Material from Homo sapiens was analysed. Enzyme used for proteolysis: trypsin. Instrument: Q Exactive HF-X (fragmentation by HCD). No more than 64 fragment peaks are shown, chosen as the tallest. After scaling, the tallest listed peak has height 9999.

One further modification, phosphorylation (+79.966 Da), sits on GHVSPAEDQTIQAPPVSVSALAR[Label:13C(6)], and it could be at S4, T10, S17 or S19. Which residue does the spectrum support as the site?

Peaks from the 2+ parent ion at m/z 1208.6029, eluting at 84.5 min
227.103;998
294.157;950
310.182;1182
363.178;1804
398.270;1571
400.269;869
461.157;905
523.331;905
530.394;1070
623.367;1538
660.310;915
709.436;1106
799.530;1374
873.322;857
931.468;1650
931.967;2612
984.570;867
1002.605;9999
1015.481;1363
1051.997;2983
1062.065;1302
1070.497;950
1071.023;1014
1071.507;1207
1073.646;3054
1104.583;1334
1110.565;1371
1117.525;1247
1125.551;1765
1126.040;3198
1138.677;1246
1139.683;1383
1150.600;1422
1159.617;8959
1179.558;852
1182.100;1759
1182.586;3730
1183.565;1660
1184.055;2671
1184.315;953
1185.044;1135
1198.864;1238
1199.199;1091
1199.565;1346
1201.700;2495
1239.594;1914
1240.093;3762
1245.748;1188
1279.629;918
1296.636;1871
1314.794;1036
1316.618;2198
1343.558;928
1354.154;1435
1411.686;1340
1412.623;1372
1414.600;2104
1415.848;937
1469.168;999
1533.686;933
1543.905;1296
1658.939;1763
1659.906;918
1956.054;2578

Result: site S4, GHVS[Phospho]PAEDQTIQAPPVSVSALAR[Label:13C(6)]. S4 accounts for y15 at 1543.905, y16 at 1658.939 and y19 at 1956.054, which T10 cannot do. ion(s): y10 at 1002.605, y11 at 1073.646 and y19 at 1956.054 | fits: S4 | does not fit: S17. Localization to S4 is in line with y10 at 1002.605, y11 at 1073.646 and y19 at 1956.054; localization to S19 is not.

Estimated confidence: 0.99
Assignments:
* 294.157 = b3
* 363.178 = b4-H3PO4
* 461.157 = b4
* 523.331 = y5
* 660.310 = b7-H3PO4
* 709.436 = y7
* 873.322 = b8
* 1002.605 = y10
* 1073.646 = y11
* 1117.525 = b11-H3PO4
* 1159.617 = precursor-H3PO4++
* 1201.700 = y12
* 1314.794 = y13
* 1316.618 = b13-H3PO4
* 1343.558 = b12
* 1414.600 = b13
* 1415.848 = y14
* 1543.905 = y15
* 1658.939 = y16
* 1956.054 = y19